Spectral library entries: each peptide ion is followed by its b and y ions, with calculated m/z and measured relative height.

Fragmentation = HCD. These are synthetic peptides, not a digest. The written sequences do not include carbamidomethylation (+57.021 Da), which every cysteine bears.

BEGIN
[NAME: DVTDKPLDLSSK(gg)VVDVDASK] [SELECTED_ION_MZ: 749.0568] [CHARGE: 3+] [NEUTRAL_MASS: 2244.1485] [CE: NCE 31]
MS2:
1. 147.113; I=100 [y1]
2. 215.103; I=350 [b2]
3. 234.145; I=180 [y2]
4. 305.182; I=230 [y3]
5. 316.150; I=90 [b3]
6. 420.209; I=190 [y4]
7. 431.177; I=90 [b4]
8. 442.722; I=20 [b8++]
9. 499.264; I=20 [b9++]
10. 519.277; I=270 [y5]
11. 537.793; I=230 [y9++]
12. 542.780; I=20 [b10++]
13. 559.272; I=60 [b5]
14. 581.309; I=280 [y10++]
15. 624.825; I=140 [y11++]
16. 634.304; I=460 [y6]
17. 656.325; I=20 [b6]
18. 681.367; I=110 [y12++]
19. 707.365; I=40 [b12++]
20. 733.373; I=1000 [y7]
21. 738.881; I=40 [y13++]
22. 756.899; I=60 [b13++]
23. 769.409; I=100 [b7]
24. 795.423; I=10 [y14++]
25. 806.433; I=30 [b14++]
26. 832.441; I=790 [y8]
27. 843.949; I=250 [y15++]
28. 863.947; I=30 [b15++]
29. 884.436; I=310 [b8]
30. 907.997; I=100 [y16++]
31. 913.481; I=10 [b16++]
32. 965.510; I=70 [y17++]
33. 970.994; I=10 [b17++]
34. 997.520; I=160 [b9]
35. 1016.034; I=230 [y18++]
36. 1074.579; I=100 [y9]
37. 1084.552; I=150 [b10]
38. 1161.611; I=120 [y10]
39. 1171.584; I=80 [b11]
40. 1248.643; I=70 [y11]
END

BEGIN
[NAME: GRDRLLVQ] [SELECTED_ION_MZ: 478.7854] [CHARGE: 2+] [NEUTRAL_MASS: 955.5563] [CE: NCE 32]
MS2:
1. 147.076; I=1000 [y1]
2. 214.130; I=99 [b2]
3. 243.133; I=225 [b4++]
4. 246.145; I=352 [y2]
5. 299.675; I=113 [b5++]
6. 329.157; I=268 [b3]
7. 356.217; I=394 [b6++]
8. 405.751; I=591 [b7++]
9. 450.275; I=42 [y7++]
10. 485.258; I=56 [b4]
11. 598.342; I=56 [b5]
12. 628.414; I=239 [y5]
13. 711.426; I=85 [b6]
14. 743.441; I=310 [y6]
15. 810.494; I=70 [b7]
END

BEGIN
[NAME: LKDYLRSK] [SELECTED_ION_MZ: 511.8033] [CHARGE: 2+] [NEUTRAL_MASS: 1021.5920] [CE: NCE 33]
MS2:
1. 147.113; I=210 [y1]
2. 234.145; I=120 [y2]
3. 242.186; I=80 [b2]
4. 357.213; I=80 [b3]
5. 390.246; I=40 [y3]
6. 391.214; I=40 [y6++]
7. 455.261; I=290 [y7++]
8. 503.330; I=60 [y4]
9. 666.393; I=290 [y5]
10. 781.420; I=1000 [y6]
11. 909.515; I=110 [y7]
END

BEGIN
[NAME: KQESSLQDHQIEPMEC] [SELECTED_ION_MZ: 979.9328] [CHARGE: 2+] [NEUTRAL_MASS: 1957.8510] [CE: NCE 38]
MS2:
1. 179.048; I=1000 [y1]
2. 257.161; I=221 [b2]
3. 308.091; I=353 [y2]
4. 386.203; I=132 [b3]
5. 439.132; I=206 [y3]
6. 527.252; I=279 [b9++]
7. 536.184; I=632 [y4]
8. 560.267; I=74 [b5]
9. 591.281; I=368 [b10++]
10. 673.352; I=147 [b6]
11. 712.344; I=59 [b12++]
12. 801.410; I=147 [b7]
13. 916.437; I=382 [b8]
14. 1053.496; I=382 [b9]
15. 1181.555; I=294 [b10]
16. 1294.639; I=88 [b11]
17. 1423.681; I=118 [b12]
END

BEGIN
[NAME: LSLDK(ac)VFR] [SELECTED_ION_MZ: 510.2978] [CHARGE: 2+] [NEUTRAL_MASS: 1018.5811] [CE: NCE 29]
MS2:
1. 175.119; I=150 [y1]
2. 201.123; I=640 [b2]
3. 322.187; I=130 [y2]
4. 410.240; I=480 [y6++]
5. 421.256; I=130 [y3]
6. 591.361; I=480 [y4]
7. 706.388; I=1000 [y5]
8. 819.472; I=980 [y6]
9. 906.504; I=930 [y7]
END

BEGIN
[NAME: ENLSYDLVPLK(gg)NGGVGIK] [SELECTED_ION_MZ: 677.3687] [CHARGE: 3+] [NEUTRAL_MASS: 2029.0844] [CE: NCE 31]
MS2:
1. 147.113; I=50 [y1]
2. 244.093; I=160 [b2]
3. 317.218; I=40 [y3]
4. 357.177; I=40 [b3]
5. 443.759; I=30 [y8++]
6. 500.301; I=30 [y9++]
7. 530.330; I=40 [y6]
8. 548.827; I=1000 [y10++]
9. 598.362; I=70 [y11++]
10. 644.373; I=120 [y7]
11. 712.417; I=20 [y13++]
12. 722.299; I=30 [b6]
13. 793.949; I=20 [y14++]
14. 835.383; I=30 [b7]
15. 837.465; I=50 [y15++]
16. 886.510; I=100 [y8]
17. 999.595; I=40 [y9]
18. 1096.647; I=610 [y10]
19. 1195.716; I=30 [y11]
END

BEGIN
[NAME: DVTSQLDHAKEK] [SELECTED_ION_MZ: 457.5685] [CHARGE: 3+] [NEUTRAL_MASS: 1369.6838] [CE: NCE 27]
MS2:
1. 147.113; I=30 [y1]
2. 215.103; I=140 [b2]
3. 276.155; I=20 [y2]
4. 306.677; I=10 [y5++]
5. 316.150; I=10 [b3]
6. 404.250; I=20 [y3]
7. 420.732; I=20 [y7++]
8. 475.287; I=20 [y4]
9. 484.762; I=60 [y8++]
10. 528.278; I=190 [y9++]
11. 578.801; I=1000 [y10++]
12. 612.346; I=50 [y5]
13. 727.373; I=50 [y6]
14. 840.457; I=50 [y7]
15. 968.516; I=20 [y8]
END

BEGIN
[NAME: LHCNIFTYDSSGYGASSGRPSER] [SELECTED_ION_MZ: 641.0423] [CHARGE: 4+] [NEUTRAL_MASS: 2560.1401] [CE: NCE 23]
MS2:
1. 175.119; I=20 [y1]
2. 251.150; I=50 [b2]
3. 319.658; I=30 [b5++]
4. 393.192; I=50 [b6++]
5. 437.541; I=40 [y13+++]
6. 438.220; I=40 [y8++]
7. 443.716; I=150 [b7++]
8. 473.739; I=40 [y9++]
9. 502.249; I=380 [y10++]
10. 525.224; I=110 [b4]
11. 559.248; I=80 [y16+++]
12. 582.761; I=150 [b9++]
13. 583.781; I=290 [y11++]
14. 592.931; I=60 [y17+++]
15. 612.292; I=870 [y12++]
16. 626.277; I=160 [b10++]
17. 638.308; I=370 [b5]
18. 655.808; I=660 [y13++]
19. 669.793; I=30 [b11++]
20. 699.324; I=740 [y14++]
21. 756.837; I=1000 [y15++]
22. 779.835; I=30 [b13++]
23. 785.376; I=260 [b6]
24. 838.369; I=400 [y16++]
25. 886.424; I=230 [b7]
26. 888.893; I=390 [y17++]
27. 962.427; I=40 [y18++]
28. 1049.487; I=60 [b8]
29. 1164.514; I=60 [b9]
END

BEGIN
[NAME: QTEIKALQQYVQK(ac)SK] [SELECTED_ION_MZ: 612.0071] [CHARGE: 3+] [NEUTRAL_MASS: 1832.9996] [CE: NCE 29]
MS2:
1. 147.113; I=80 [y1]
2. 230.114; I=100 [b2]
3. 234.145; I=180 [y2]
4. 316.192; I=80 [y5++]
5. 392.732; I=30 [b7++]
6. 397.724; I=70 [y6++]
7. 404.250; I=340 [y3]
8. 456.761; I=50 [b8++]
9. 461.753; I=20 [y7++]
10. 472.240; I=20 [b4]
11. 520.790; I=20 [b9++]
12. 532.309; I=720 [y4]
13. 582.325; I=70 [y9++]
14. 600.335; I=660 [b5]
15. 631.377; I=1000 [y5]
16. 671.372; I=20 [b6]
17. 681.891; I=260 [y11++]
18. 738.433; I=190 [y12++]
19. 784.456; I=80 [b7]
20. 794.441; I=940 [y6]
21. 802.954; I=250 [y13++]
22. 853.478; I=190 [y14++]
23. 912.515; I=30 [b8]
24. 922.499; I=480 [y7]
25. 1050.558; I=120 [y8]
26. 1234.679; I=50 [y10]
END

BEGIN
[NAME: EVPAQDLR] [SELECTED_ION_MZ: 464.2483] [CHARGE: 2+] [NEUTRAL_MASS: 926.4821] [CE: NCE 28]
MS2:
1. 175.119; I=10 [y1]
2. 229.118; I=60 [b2]
3. 288.203; I=190 [y2]
4. 350.193; I=1000 [y6++]
5. 403.230; I=30 [y3]
6. 531.289; I=100 [y4]
7. 602.326; I=120 [y5]
8. 699.378; I=400 [y6]
END